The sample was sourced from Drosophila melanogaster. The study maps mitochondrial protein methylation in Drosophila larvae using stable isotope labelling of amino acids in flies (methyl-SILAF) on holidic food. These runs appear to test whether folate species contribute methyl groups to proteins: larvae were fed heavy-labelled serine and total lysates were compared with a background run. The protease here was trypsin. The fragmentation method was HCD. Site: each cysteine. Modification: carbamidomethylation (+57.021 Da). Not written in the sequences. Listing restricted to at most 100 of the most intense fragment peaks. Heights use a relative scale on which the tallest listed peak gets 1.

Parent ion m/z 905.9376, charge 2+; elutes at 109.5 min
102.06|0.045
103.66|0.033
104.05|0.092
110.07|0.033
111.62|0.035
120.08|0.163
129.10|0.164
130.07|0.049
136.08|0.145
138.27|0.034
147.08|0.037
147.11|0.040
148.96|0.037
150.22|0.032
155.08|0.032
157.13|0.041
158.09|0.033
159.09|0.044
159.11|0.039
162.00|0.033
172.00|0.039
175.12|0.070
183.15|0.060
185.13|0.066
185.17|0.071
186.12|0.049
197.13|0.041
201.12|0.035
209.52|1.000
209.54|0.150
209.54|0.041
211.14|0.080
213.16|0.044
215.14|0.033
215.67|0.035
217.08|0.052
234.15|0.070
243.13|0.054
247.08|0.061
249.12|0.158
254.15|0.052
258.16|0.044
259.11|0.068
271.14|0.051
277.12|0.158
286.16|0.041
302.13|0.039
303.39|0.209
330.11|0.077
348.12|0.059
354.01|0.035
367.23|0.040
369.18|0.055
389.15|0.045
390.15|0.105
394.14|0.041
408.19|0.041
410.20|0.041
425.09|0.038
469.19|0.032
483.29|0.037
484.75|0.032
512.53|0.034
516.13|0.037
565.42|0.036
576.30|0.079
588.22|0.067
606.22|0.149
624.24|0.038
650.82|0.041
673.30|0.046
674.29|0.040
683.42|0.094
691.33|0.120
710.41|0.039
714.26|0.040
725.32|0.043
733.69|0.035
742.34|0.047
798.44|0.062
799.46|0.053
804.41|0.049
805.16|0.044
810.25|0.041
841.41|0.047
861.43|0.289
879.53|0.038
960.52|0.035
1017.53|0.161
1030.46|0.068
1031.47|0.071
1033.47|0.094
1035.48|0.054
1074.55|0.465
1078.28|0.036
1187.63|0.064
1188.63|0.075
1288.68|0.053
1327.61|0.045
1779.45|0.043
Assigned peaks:
mz,ion
102.06,a(1)
104.05,imm(M)
120.08,imm(F)
129.10,y(1)-H2O
147.11,y(1)
234.15,y(2)
249.12,a(2)
259.11,b(2)-H2O
271.14,internal GGVG
277.12,b(2)
330.11,internal MDT-H2O
348.12,internal MDT
390.15,b(3)-H2O
576.30,y(5)
606.22,b(5)-H2O
624.24,b(5)
691.33,y(6)
804.41,y(7)
841.41,y(16)^2
861.43,y(8)
1017.53,y(10)
1074.55,y(11)
1187.63,y(12)
1188.63,y(12)+i
1288.68,y(13)
Sequence: EFMDTIGGVGIDNEVSK
How sure: 99%
Calculated mass: 1809.8455 Da | Error: +8.4 ppm | Bonds covered: 12 of 16 | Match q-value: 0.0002 | Protein match: Dihydrolipoyl dehydrogenase (Dld, Q9VVL7) | Protein positions: 239-255 | Peptide ends: one end was not made by the enzyme | Residues whose order the peaks leave open: M3-D4, G8-V9, N13-V15